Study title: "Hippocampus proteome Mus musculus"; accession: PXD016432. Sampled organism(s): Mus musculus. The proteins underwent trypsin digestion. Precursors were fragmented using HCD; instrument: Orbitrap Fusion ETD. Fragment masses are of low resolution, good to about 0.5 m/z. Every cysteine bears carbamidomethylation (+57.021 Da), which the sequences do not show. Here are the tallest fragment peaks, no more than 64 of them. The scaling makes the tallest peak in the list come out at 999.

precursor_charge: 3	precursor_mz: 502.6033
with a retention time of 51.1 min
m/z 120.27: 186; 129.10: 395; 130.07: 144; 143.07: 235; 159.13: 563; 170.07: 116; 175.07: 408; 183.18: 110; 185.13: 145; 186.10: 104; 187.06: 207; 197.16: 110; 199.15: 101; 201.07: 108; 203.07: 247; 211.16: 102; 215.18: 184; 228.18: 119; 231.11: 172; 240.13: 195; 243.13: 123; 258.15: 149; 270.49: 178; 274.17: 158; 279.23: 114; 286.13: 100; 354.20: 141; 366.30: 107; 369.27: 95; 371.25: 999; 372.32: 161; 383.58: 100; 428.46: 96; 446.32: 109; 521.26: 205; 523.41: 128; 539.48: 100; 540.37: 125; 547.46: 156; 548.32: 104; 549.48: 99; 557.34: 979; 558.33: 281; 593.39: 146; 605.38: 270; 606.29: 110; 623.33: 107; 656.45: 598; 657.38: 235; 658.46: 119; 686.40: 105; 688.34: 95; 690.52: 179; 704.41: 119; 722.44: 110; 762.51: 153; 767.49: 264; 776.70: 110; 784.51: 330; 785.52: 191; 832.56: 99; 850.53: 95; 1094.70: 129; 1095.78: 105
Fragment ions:
175.07  y1 +R
274.17  y2 +V
371.25  y3 +P
557.34  y4 +W
279.23  y4^2
656.45  y5 +V
784.51  y6 +Q
258.15  b2 +EK
623.33  b5 +FSM
722.44  b6 +V
850.53  b7 +Q
354.20  y3-17
240.13  b2-18
704.41  b6-18
159.13  imm(W)
372.32  y3 M+1
558.33  y4 M+1
657.38  y5 M+1
785.52  y6 M+1
Matches:
1. EKFSMVQVWPVR: 99%
Mods: none | Chemical formula: C70H108N18O17S | Theoretical neutral mass: 1504.7861 Da | Error: +1.3 ppm | Backbone bonds with an ion: 8 of 11 | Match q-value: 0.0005 | From protein: V-type proton ATPase catalytic subunit A (Atp6v1a, P50516) | Species: Mus musculus | Neutral mass: 1504.788 Da | Residues the ladder does not order: E1-K2, F3-M5